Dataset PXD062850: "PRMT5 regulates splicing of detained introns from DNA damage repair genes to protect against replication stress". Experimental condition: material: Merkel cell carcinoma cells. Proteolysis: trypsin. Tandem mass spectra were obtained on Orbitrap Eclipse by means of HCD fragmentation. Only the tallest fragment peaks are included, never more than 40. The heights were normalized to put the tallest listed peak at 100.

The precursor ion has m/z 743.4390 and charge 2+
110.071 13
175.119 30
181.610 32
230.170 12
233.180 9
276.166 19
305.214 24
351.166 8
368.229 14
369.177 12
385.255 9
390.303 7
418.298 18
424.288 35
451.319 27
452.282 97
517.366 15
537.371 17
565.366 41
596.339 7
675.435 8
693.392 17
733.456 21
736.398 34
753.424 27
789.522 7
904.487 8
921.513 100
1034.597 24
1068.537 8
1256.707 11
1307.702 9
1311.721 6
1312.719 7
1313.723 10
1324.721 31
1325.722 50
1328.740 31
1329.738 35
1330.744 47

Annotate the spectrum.
175.12: y1 +R
385.26: y3 +PL
753.42: y7
921.51: y9 +PA
1034.60: y10 +I
452.28: b1 +[TMTpro]-F
565.37: b2 +I
733.46: b4 +PA
368.23: y3-NH3
736.40: y7-NH3
904.49: y9-NH3
424.29: a1
537.37: a2
369.18: int. PPSS
305.21: cleaved tag

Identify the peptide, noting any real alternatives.
[TMTpro]-FIPAPPSSPLR
Estimated probability: 0.99

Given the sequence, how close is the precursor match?
The computed m/z is 743.4411; the error is therefore -2.8 ppm.

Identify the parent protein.
CCR4-NOT transcription complex subunit 10 (CNOT10, Q9H9A5), residues 514 to 524.